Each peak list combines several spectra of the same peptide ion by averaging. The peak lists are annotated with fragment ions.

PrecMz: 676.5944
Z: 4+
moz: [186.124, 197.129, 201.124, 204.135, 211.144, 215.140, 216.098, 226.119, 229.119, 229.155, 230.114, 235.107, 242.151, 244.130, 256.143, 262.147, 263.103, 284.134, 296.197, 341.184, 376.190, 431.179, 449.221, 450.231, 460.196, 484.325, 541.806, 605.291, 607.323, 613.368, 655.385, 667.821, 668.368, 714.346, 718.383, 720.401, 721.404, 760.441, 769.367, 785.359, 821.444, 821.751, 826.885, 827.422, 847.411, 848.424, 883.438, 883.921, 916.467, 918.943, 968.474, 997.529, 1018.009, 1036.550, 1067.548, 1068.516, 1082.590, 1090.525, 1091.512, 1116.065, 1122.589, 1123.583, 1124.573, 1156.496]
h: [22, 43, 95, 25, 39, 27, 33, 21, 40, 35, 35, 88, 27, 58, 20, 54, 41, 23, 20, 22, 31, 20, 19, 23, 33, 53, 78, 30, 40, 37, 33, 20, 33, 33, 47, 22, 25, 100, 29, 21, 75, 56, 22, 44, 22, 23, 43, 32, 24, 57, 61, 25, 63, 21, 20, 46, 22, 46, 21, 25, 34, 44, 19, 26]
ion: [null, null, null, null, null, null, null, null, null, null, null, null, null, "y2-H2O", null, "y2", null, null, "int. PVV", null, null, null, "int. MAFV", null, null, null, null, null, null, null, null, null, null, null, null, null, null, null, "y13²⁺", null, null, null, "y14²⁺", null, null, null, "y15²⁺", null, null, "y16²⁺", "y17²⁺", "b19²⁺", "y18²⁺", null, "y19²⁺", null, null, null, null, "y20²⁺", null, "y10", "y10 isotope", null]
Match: AVTNSPVVVALDYHNRDAAMAFVDK
Probability correct: 90%
Next best: none found
Matched intensity: 24% | Bond coverage: 11 of 24

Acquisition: Species sampled: Escherichia coli. Fragmentation used: HCD.